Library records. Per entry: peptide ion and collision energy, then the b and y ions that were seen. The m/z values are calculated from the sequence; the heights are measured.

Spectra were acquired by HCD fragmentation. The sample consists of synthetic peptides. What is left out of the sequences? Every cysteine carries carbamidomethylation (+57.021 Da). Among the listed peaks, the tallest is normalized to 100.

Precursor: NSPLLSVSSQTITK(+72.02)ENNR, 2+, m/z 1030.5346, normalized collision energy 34
[
175.119:15 = y1
202.082:7 = b2
289.162:3 = y2
299.135:19 = b3
403.205:11 = y3
412.219:18 = b4
525.303:7 = b5
532.247:17 = y4
732.363:12 = y5
833.411:32 = y6
946.495:18 = y7
1047.543:24 = y8
1175.601:19 = y9
1262.634:37 = y10
1349.666:100 = y11
1448.734:36 = y12
1535.766:80 = y13
1648.850:18 = y14
1761.934:6 = y15
]

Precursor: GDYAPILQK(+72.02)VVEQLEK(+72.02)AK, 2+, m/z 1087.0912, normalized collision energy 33
[
147.113:21 = y1
173.056:7 = b2
218.150:28 = y2
336.119:100 = b3
407.156:28 = b4
418.266:74 = y3
504.209:21 = b5
547.309:40 = y4
617.293:15 = b6
660.393:39 = y5
730.377:9 = b7
788.451:32 = y6
858.436:5 = b8
884.017:7 = y14 2+
917.494:63 = y7
1016.562:87 = y8
1058.552:6 = b9
1115.631:83 = y9
1157.620:3 = b10
1256.688:10 = b11
1315.747:59 = y10
1443.805:36 = y11
1556.889:39 = y12
1669.974:6 = y13
1767.026:24 = y14
]

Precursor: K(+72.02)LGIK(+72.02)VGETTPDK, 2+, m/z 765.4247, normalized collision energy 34
[
147.113:67 = y1
314.207:55 = b2
359.193:65 = y3
371.229:61 = b3
460.240:9 = y4
484.313:8 = b4
665.367:13 = y12 2+
747.352:43 = y7
783.497:5 = b6
846.420:36 = y8
1046.536:48 = y9
1159.620:23 = y10
1216.642:100 = y11
1329.726:6 = y12
]

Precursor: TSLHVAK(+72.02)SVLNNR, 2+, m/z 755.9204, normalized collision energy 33
[
175.119:7 = y1
189.087:5 = b2
289.162:2 = y2
403.205:7 = y3
439.230:36 = b4
516.289:9 = y4
538.298:21 = b5
605.339:31 = y10 2+
609.336:9 = b6
615.357:5 = y5
661.881:4 = y11 2+
702.389:22 = y6
705.397:2 = y12 2+
809.452:4 = b7
896.484:3 = b8
902.505:24 = y7
973.543:100 = y8
1072.611:61 = y9
1209.670:14 = y10
]

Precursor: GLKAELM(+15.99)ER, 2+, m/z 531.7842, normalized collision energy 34
[
171.113:14 = b2
175.119:49 = y1
304.162:8 = y2
347.165:5 = y5 2+
370.245:17 = b4
446.731:54 = y7 2+
451.197:9 = y3
564.281:21 = y4
693.324:45 = y5
764.361:100 = y6
892.456:26 = y7
]

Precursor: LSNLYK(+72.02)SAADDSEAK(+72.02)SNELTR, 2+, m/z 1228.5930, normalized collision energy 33
[
175.119:52 = y1
315.166:54 = b3
389.251:18 = y3
428.250:25 = b4
719.368:65 = y6
919.484:36 = y7
990.521:54 = y8
1119.564:19 = y9
1206.596:43 = y10
1321.623:50 = y11
1436.650:41 = y12
1507.687:73 = y13
1578.724:72 = y14
1665.756:100 = y15
1865.872:47 = y16
]

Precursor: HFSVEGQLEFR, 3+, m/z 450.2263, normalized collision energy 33
[
175.119:71 = y1
282.661:4 = y4 2+
285.135:87 = b2
300.642:6 = b5 2+
322.187:100 = y2
372.167:38 = b3
451.230:92 = y3
471.235:37 = b4
564.314:92 = y4
600.278:31 = b5
657.299:14 = b6
692.373:10 = y5
749.394:25 = y6
785.358:18 = b7
]

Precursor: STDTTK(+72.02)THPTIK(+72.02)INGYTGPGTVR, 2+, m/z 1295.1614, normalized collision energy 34
[
175.119:12 = y1
304.114:4 = b3
405.162:4 = b4
529.309:5 = y5
586.331:10 = y6
807.373:8 = b7
891.979:8 = y16 2+
944.432:17 = b8
1021.506:21 = y10
1134.590:15 = y11
1334.706:18 = y12
1447.790:6 = y13
1455.733:6 = b12
1548.838:12 = y14
1645.891:100 = y15
1782.950:13 = y16
1883.997:10 = y17
]

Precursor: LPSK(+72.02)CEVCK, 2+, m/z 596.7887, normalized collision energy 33
[
147.113:100 = y1
211.144:46 = b2
298.176:12 = b3
329.665:38 = b5 2+
498.292:15 = b4
535.254:4 = y4
540.247:7 = y8 2+
]

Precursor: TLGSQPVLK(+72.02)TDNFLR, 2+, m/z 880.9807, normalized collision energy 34
[
175.119:15 = y1
215.139:20 = b2
272.160:11 = b3
288.203:2 = y2
359.193:5 = b4
435.271:2 = y3
483.256:1 = y7 2+
487.251:3 = b5
539.798:1 = y8 2+
549.314:17 = b10 2+
549.314:17 = y4
637.859:6 = y10 2+
664.341:6 = y5
683.372:1 = b7
765.389:19 = y6
965.505:24 = y7
1078.589:24 = y8
1177.658:9 = y9
1274.710:100 = y10
1402.769:5 = y11
1489.801:3 = y12
1546.822:9 = y13
]